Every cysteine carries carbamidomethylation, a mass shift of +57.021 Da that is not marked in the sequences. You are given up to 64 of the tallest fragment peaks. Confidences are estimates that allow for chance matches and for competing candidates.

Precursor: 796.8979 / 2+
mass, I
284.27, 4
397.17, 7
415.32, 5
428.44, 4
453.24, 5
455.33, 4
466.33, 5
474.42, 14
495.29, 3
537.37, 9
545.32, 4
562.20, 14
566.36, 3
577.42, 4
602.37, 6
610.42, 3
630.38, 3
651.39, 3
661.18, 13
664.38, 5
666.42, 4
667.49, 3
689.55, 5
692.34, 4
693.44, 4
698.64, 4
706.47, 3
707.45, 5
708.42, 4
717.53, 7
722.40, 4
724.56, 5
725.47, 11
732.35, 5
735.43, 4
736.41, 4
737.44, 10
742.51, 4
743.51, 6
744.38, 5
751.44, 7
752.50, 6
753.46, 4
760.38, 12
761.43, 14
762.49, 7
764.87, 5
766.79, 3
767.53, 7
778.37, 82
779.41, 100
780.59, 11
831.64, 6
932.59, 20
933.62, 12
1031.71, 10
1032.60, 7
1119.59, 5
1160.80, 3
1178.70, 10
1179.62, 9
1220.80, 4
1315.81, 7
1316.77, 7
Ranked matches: {"(fo)-DASLM(ox)VTNDGATILK": "85%", "none of these": "15%"}
Elemental formula: C66H113N17O26S | Protein match: T-complex protein 1 subunit beta (CCT2, P78371) | Measured neutral mass: 1591.781 Da | Stretches of unproven order: A2-L4, G10-A11, T12-K15
Peak labels:
* 284.27 = b3-18
* 397.17 = b4-18
* 415.32 = b4
* 474.42 = y4
* 562.20 = b5
* 602.37 = y6
* 661.18 = b6
* 717.53 = y7
* 725.47 = y14^2
* 831.64 = y8
* 932.59 = y9
* 933.62 = y9 M+1
* 1031.71 = y10
* 1032.60 = y10 M+1
* 1119.59 = b11
* 1178.70 = y11
* 1179.62 = y11 M+1

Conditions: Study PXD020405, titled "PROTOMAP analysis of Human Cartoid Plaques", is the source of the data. The sample under study is from Homo sapiens. Recorded for this sample: material: carotid atherosclerotic plaque tissue; clinical group: carotid atherosclerosis; method: SDS-PAGE in-gel tryptic digest, label-free LC-MS/MS; fraction: gel band 10. The protease used was trypsin. Fragmented using CID. Fragment masses are of low resolution, good to about 0.5 m/z.